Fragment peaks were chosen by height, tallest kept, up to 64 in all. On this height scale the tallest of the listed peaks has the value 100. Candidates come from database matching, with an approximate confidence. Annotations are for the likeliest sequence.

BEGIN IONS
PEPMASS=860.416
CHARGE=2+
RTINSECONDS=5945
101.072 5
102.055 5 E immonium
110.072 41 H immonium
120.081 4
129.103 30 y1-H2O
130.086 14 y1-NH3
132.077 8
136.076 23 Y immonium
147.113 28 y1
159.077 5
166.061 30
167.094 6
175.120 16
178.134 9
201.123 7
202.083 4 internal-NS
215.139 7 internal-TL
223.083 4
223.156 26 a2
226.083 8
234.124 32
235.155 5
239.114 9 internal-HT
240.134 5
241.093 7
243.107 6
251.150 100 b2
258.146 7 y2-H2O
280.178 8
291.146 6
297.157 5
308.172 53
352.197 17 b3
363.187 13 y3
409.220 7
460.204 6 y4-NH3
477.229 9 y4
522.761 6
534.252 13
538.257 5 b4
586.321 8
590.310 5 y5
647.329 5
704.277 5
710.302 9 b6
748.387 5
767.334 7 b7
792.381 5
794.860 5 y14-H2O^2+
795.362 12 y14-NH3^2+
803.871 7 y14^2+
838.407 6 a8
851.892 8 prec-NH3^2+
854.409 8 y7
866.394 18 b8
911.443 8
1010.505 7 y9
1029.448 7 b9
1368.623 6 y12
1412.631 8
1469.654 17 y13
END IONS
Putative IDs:
- LHTE[Carbamidomethyl]GDGVYTLNSEK (tentative)
- LHTEGD[Carbamidomethyl]GVYTLNSEK (doubtful)
Precursor neutral mass: 1718.817 Da

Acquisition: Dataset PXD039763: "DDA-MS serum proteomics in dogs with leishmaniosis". Species of origin: Canis lupus familiaris. The protease here was trypsin. The mass spectrometer was Q Exactive.